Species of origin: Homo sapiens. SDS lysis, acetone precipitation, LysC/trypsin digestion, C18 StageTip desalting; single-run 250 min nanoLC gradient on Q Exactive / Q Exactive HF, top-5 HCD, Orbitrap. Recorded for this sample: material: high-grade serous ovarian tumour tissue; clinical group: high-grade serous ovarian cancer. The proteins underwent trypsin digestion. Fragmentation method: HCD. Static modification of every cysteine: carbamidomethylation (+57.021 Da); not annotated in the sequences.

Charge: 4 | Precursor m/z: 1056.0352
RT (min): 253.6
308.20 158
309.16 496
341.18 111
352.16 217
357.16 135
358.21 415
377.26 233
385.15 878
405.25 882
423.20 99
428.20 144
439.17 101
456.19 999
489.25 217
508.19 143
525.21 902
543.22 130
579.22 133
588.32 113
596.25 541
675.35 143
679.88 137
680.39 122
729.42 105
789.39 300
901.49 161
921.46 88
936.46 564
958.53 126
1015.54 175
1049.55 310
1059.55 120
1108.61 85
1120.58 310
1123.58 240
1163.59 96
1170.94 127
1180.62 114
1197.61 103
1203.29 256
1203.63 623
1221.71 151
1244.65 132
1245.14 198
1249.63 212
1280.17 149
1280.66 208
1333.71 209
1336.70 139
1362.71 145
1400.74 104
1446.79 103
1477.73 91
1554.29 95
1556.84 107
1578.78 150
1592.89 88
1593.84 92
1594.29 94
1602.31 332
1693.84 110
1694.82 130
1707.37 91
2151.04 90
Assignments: 358.21 -> y_3 +NPK, 489.25 -> y_4 +M, 588.32 -> y_5 +V, 675.35 -> y_6 +S, 789.39 -> y_7 +N, 936.46 -> y_8 +F, 1049.55 -> y_9 +L, 1120.58 -> y_10 +A, 1249.63 -> y_11 +E, 1362.71 -> y_12 +L, 1477.73 -> y_13 +D, 1578.78 -> y_14 +T, 2151.04 -> y_19, 1602.31 -> y_29++, 1707.37 -> y_31++ +PL, 1170.94 -> y_32+++ +P, 1203.29 -> y_33+++ +P, 385.15 -> b_3 +[Acetyl]-MNP, 456.19 -> b_4 +A, 543.22 -> b_5 +S, 341.18 -> y_3-NH3, 439.17 -> b_4-NH3, 525.21 -> b_5-H2O, 596.25 -> b_6-H2O, 357.16 -> a_3, 428.20 -> a_4, 308.20 -> int PPL, 405.25 -> int PPPL, 1203.63 -> y_33+++ iso1
Best candidate: [Acetyl]-MNPASAPPPLPPPGQQVIHVTQDLDTDLEALFNSVMNPK
Estimated confidence: confident, 98%
Runners-up: -
Modified residues: acetylation on the N-terminus
Calculated mass: 4220.0922 Da
Error: +4.6 ppm
Cleavages seen: 20 of 38
Protein: WW domain-containing transcription regulator protein 1 (WWTR1, Q9GZV5)
Taxon: Homo sapiens
Precursor neutral mass: 4220.112 Da
Residues the ladder does not order: M1-P3, P9-L10, P11-V20, T21-D25, N37-K39